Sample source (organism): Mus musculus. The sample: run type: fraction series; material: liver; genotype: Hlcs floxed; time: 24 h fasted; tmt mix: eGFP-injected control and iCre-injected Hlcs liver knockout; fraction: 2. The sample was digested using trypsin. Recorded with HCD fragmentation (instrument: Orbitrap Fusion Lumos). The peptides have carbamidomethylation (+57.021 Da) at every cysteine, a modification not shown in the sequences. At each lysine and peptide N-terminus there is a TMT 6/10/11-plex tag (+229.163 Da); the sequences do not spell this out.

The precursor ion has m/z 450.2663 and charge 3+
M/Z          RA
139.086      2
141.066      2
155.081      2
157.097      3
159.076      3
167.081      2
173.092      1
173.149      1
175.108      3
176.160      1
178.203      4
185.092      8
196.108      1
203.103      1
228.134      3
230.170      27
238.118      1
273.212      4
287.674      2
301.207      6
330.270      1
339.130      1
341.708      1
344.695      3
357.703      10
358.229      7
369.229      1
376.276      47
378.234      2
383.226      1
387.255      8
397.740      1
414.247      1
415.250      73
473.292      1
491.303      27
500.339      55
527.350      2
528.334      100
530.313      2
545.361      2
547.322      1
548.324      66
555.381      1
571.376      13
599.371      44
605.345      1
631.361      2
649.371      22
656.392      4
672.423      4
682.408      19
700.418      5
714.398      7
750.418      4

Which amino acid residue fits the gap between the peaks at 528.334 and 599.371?
For a gap of 71.037, the match is alanine (A), with residue mass 71.037.

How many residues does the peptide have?
Residues: 10.

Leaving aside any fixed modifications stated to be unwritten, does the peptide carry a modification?
No, none.

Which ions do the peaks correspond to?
{"528.334": "b4", "415.250": "b3", "548.324": "y3", "500.339": "a4", "376.276": "y1", "599.371": "b5", "491.303": "y2", "230.170": "cleaved tag", "649.371": "y4", "682.408": "b6-H2O", "571.376": "a5", "387.255": "a3", "185.092": "TT-H2O internal", "358.229": "b2", "301.207": "b1", "700.418": "b6", "750.418": "y5", "672.423": "a6", "273.212": "a1", "175.108": "TT-CO internal", "159.076": "TG internal", "228.134": "GGL internal", "631.361": "y4-H2O", "155.081": "AT-H2O internal", "141.066": "TG-H2O internal", "530.313": "y3-H2O", "173.092": "AT internal", "203.103": "TT internal", "473.292": "y2-H2O"}

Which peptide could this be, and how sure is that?
1. AGGLATTGDK (0.99)

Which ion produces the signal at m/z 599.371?
Assignment for m/z 599.371: b5, i.e. the first 5 residues (AGGLA), charge 1+.